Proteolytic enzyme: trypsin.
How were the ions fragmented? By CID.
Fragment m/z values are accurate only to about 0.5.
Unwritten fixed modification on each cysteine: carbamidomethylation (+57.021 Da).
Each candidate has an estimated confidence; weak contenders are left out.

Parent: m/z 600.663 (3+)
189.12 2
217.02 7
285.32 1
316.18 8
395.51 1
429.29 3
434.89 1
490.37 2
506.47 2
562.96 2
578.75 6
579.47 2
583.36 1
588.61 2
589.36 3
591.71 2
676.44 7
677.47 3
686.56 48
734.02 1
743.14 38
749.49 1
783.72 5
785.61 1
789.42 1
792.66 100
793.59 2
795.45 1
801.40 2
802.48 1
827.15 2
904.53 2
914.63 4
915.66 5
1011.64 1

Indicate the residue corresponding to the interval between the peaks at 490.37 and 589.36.
They sit 98.99 apart, and that matches valine (V) (residue mass 99.07).

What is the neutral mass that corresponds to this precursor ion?
Result 1798.967 Da; calc: (m/z − 1.00728) × 3.

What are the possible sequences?
SEVLPRDVDLSVELTK
Confidence in the match: 0.99

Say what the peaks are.
792.66 y14^2 | 686.56 y12^2 | 743.14 y13^2 | 316.18 b3 | 217.02 b2 | 676.44 y6 | 783.72 y14-H2O^2 | 589.36 y5 | 429.29 b4 | 904.53 y8 | 506.47 b9^2 | 490.37 y4

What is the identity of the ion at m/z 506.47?
The annotation at m/z 506.47 is b9^2, which stands for the first 9 residues (SEVLPRDVD), charge 2+.